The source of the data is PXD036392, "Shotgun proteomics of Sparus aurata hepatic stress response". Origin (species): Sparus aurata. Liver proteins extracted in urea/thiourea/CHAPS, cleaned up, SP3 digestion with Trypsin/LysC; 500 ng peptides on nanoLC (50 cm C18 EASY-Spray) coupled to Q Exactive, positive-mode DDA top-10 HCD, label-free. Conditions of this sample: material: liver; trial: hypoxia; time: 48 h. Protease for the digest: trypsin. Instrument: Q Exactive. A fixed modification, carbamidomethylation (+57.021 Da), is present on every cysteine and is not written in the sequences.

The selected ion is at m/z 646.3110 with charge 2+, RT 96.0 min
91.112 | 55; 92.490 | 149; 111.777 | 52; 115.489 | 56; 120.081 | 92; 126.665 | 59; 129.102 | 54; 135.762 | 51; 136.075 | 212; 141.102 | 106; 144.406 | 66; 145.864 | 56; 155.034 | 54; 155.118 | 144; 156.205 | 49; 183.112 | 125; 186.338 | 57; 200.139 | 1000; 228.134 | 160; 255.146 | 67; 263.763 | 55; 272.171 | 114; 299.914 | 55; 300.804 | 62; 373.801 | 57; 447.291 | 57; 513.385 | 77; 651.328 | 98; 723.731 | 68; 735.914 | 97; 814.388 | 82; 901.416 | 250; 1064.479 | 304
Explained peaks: 272.171 is y2, 651.328 is y5, 814.388 is y6, 901.416 is y7, 1064.479 is y8, 228.134 is b2, 255.146 is y2-NH3, 200.139 is a2, 120.081 is immonium F, 136.075 is immonium Y
Assignment: NIYSYTFMPR
Estimated confidence: confident, 99%
Mods: none | Elemental formula: C60H86N14O16S | Precursor error: +0.6 ppm | Share of listed intensity explained: 59% | Bond coverage: 5 of 9 | Taxon: Sparus aurata | Measured neutral mass: 1290.607 Da